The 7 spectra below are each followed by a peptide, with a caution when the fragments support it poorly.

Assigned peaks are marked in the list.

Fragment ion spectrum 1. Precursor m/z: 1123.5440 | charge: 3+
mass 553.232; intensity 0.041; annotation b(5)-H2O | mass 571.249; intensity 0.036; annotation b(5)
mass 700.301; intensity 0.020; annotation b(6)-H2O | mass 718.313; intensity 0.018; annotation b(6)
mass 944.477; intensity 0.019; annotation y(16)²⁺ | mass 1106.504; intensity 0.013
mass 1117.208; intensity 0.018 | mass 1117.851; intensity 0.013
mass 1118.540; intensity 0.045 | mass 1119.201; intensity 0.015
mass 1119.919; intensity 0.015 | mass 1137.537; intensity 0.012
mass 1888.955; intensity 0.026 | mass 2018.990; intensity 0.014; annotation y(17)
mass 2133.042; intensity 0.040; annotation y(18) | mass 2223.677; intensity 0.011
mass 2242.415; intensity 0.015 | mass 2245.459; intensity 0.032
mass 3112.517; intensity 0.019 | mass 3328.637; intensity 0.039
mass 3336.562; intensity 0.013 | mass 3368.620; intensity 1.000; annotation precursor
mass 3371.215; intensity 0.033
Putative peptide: EQQNAFYEILNMPNLNEEQRN(deam)GFIQSLK
Estimated confidence: 35%
Other contenders: EQQNAFYEILNMPN(deam)LNEEQRNGFIQSLK (5%); EQQNAFYEILNMPNLN(deam)EEQRNGFIQSLK (5%); EQQNAFYEILNMPNLNEEQ(deam)RNGFIQSLK (5%)

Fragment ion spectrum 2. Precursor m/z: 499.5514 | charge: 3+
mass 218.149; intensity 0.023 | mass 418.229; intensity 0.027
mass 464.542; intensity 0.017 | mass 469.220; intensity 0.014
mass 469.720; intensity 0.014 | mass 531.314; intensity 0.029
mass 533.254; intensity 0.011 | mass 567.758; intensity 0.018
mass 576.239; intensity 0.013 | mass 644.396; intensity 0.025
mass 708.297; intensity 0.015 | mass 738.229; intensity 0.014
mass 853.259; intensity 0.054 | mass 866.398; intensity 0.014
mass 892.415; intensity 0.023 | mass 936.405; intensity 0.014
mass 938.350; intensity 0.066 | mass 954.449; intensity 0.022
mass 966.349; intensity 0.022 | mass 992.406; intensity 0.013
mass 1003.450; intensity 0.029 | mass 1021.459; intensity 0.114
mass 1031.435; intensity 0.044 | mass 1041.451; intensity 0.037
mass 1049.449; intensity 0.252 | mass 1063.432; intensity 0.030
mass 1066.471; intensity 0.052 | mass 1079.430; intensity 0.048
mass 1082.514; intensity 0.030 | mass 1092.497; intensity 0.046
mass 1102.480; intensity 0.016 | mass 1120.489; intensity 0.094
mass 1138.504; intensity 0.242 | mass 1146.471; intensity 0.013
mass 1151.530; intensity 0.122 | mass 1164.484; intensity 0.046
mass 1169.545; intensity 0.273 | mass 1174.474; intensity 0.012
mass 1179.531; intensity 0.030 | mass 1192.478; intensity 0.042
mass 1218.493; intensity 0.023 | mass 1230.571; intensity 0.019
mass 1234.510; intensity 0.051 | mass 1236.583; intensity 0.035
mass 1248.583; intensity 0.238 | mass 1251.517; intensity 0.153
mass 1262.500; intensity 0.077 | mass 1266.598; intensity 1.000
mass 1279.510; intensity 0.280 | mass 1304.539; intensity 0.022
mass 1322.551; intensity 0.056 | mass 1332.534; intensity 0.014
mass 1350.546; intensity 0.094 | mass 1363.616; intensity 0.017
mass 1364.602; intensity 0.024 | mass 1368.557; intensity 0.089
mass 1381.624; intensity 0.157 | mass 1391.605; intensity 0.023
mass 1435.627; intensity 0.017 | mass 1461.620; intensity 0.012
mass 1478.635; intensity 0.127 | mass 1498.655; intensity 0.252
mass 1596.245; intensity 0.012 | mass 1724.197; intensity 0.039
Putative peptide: unknown

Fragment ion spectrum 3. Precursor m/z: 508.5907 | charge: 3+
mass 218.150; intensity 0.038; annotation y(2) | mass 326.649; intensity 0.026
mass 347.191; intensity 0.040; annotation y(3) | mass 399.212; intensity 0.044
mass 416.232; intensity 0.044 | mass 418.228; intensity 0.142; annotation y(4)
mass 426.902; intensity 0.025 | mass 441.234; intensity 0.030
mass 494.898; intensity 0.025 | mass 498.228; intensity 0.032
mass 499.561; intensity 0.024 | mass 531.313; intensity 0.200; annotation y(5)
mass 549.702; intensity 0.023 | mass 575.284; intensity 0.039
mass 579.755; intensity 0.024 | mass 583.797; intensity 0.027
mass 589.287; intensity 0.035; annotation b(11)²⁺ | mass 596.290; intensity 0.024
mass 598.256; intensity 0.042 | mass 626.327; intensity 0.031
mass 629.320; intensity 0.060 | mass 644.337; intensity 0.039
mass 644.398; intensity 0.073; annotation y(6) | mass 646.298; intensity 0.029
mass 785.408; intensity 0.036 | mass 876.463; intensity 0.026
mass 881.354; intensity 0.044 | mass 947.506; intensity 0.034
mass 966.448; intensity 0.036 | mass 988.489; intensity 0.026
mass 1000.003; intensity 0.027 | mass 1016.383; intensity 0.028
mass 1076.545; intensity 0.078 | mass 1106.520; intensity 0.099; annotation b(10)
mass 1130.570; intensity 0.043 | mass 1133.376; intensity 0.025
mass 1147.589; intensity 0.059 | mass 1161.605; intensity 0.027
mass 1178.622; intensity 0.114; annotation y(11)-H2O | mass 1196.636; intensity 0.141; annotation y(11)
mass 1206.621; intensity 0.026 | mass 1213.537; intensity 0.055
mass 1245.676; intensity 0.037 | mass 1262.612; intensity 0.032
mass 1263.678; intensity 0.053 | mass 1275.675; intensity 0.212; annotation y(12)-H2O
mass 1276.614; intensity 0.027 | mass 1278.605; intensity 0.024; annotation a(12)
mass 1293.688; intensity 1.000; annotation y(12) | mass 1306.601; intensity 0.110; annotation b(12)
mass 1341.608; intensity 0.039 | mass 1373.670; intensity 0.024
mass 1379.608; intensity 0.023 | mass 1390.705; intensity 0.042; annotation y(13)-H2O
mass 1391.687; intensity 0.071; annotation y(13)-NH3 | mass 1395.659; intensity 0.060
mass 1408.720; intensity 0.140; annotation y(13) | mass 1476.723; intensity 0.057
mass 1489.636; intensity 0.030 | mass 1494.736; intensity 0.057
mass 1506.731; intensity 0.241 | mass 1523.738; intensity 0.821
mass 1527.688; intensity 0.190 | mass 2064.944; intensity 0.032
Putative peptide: DDPSVSKEILAEAK + a sodium ion in place of a proton (+21.982 Da) (site open)
Estimated confidence: 90%
Other contenders: -
Species: Staphylococcus aureus

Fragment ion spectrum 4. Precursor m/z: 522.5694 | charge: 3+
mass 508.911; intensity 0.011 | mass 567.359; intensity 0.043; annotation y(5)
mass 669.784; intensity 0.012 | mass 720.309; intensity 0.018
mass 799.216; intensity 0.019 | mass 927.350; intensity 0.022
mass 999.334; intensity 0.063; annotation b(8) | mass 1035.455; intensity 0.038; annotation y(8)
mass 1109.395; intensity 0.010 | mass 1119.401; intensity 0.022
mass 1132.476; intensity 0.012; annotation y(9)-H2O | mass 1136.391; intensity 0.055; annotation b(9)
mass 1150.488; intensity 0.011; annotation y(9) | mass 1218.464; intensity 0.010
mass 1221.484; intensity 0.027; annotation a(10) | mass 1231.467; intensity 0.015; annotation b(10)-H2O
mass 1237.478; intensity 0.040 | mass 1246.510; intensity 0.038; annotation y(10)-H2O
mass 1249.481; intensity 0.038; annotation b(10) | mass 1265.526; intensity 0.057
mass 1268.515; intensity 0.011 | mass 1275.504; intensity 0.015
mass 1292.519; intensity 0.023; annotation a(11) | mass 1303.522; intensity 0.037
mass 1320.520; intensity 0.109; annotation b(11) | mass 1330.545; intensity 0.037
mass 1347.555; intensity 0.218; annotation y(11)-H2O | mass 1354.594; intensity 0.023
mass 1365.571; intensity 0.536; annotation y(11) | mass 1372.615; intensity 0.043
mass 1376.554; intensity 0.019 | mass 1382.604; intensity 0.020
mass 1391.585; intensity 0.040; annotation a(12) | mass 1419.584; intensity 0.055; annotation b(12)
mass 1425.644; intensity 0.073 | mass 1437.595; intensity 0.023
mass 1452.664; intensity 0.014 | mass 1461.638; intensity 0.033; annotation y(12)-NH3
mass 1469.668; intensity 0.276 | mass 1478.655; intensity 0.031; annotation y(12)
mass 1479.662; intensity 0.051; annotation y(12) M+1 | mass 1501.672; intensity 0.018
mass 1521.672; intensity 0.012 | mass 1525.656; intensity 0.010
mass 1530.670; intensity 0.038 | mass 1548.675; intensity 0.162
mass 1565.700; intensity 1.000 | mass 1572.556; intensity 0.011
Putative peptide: SLTNDWEDHLAVK and a calcium ion in place of two protons (+37.947 Da), position not fixed by the fragments
Estimated confidence: 90%
Other contenders: -

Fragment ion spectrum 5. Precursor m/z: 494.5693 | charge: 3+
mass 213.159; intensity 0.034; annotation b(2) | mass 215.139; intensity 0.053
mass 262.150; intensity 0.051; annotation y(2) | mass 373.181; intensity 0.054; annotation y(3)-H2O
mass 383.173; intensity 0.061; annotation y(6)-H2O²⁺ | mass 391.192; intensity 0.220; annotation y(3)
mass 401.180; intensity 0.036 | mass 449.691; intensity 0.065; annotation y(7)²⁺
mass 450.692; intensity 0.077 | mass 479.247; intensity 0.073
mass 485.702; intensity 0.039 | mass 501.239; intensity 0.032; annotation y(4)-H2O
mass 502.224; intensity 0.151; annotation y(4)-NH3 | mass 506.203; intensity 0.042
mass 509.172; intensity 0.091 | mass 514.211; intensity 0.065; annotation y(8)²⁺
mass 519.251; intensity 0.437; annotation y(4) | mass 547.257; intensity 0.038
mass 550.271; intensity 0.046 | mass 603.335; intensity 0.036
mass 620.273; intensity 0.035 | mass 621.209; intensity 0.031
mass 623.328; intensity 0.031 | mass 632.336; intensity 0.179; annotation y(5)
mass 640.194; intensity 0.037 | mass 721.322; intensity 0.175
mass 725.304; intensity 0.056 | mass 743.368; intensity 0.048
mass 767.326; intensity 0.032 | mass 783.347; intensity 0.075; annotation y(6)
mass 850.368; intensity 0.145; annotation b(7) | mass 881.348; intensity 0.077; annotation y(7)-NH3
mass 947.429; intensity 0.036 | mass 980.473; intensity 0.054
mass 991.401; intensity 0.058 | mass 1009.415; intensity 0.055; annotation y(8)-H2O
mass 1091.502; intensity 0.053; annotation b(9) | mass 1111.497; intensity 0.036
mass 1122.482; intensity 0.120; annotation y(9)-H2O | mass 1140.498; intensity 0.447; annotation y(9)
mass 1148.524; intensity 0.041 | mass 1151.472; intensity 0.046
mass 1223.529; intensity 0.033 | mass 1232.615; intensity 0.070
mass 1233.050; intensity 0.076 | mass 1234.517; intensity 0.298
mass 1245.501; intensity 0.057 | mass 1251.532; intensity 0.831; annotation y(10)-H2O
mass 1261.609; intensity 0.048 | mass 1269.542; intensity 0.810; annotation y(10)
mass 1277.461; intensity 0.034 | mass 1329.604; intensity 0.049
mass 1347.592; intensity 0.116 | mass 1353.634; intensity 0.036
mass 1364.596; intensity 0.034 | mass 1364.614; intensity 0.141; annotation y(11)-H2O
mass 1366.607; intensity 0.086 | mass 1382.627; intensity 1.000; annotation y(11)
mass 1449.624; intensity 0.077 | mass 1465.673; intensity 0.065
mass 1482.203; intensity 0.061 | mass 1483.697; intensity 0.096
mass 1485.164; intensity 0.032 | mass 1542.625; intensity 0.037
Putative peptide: VLELEDELQESR + a sodium ion in place of a proton (+21.982 Da) (site open)
Estimated confidence: 90%
Other contenders: -
Species: Homo sapiens

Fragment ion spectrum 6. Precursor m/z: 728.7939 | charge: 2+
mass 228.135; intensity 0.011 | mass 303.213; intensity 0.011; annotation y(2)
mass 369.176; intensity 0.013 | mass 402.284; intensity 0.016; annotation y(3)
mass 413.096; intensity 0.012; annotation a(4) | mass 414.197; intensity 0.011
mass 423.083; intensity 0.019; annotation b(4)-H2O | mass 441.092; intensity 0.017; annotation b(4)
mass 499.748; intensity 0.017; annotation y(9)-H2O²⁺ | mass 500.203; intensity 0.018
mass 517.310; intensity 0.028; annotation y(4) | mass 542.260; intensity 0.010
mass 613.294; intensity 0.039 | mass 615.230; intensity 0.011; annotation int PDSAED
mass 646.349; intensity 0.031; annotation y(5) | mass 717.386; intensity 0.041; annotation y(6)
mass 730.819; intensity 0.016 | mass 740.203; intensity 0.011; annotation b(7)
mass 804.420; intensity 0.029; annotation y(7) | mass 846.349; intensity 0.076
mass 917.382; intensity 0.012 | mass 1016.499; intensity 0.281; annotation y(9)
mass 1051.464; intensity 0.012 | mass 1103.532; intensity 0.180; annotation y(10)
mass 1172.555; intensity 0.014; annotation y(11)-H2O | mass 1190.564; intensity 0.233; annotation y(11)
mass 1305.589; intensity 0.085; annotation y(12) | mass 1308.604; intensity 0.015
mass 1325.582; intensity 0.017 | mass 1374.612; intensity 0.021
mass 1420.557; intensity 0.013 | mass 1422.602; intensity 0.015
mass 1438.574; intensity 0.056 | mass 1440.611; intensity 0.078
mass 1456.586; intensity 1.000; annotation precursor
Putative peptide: C(triox)DSSPDSAEDVRK
Estimated confidence: 90%
Other contenders: -
Mods: trioxidation on C1
Monoisotopic mass: 1455.5784 Da
Intensity explained: 82%

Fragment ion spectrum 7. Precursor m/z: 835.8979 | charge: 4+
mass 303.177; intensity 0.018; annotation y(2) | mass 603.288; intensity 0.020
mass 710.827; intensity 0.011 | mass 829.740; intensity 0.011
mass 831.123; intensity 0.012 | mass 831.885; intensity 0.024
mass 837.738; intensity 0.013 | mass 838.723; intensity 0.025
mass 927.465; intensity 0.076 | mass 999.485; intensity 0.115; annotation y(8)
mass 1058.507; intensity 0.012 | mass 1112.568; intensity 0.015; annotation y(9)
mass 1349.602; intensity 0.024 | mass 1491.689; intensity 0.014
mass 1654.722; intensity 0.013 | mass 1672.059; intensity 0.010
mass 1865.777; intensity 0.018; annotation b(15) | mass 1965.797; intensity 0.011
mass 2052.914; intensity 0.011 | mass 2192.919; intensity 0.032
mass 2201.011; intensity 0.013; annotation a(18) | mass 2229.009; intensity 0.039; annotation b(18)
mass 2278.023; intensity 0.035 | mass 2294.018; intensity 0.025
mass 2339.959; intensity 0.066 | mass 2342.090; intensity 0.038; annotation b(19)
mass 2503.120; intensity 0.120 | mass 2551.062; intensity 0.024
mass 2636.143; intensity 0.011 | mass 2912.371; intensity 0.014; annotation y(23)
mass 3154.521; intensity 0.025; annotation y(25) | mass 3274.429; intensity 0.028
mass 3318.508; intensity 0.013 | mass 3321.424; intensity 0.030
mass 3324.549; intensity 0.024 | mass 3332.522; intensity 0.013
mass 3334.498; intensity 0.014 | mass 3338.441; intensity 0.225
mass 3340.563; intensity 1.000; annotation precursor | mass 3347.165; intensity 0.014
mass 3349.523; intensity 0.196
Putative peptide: ADNKFNKEQQNAFYEILHLPNLNEEQR plus a calcium ion in place of two protons (+37.947 Da), site not determined
Estimated confidence: 40%
Other contenders: -

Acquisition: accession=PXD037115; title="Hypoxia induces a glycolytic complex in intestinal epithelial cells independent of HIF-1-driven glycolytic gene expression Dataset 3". Taxonomy: Homo sapiens. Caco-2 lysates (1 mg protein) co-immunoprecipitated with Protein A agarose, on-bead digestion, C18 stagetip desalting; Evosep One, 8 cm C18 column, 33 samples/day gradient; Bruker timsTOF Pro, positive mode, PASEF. Digestion protease: trypsin. These are deconvoluted peaks, so an ion of higher charge, the precursor included, can appear at its 1+ m/z.